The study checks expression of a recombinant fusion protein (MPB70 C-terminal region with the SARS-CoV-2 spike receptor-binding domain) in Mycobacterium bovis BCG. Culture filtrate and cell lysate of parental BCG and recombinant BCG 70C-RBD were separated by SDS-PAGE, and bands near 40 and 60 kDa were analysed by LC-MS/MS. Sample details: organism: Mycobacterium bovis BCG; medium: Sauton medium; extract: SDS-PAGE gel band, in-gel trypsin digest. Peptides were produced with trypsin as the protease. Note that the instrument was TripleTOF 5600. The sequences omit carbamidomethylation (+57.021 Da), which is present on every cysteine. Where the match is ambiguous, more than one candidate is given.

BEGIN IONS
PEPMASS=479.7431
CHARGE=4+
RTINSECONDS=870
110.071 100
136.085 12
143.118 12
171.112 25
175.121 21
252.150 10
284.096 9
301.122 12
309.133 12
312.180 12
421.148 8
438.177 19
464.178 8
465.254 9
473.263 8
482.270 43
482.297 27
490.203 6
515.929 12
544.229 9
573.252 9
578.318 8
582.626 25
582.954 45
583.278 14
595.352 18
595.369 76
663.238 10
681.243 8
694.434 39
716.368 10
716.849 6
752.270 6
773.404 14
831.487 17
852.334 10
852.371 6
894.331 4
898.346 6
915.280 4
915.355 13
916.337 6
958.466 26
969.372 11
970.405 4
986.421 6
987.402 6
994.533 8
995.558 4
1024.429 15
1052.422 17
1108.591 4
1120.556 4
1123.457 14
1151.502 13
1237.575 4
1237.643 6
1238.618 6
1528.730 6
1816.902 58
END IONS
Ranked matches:
- VAAENGHENYHVLGLHR - 0.99
Modifications: none
Theoretical neutral mass: 1914.9449 Da
Bond coverage: 13 of 16
Observed mass: 1914.943 Da
Residues whose order the peaks leave open: A3-E4, G6-H7, G14-L15
Annotation: 175.12 y1, 312.18 y2, 482.27 y4, 595.37 y5, 694.43 y6, 831.49 y7, 994.53 y8, 1108.59 y9, 1237.64 y10, 716.37 y12^2, 773.40 y13^2, 515.93 y13^3, 582.63 y15^3, 1816.90 y16, 171.11 b2, 465.25 y4-17, 578.32 y5-17, 1528.73 y13-17, 143.12 a2, 309.13 internal NGH, 438.18 internal ENGH, 110.07 H immonium, 582.95 y15^3 isotope, 583.28 y15^3 2nd isotope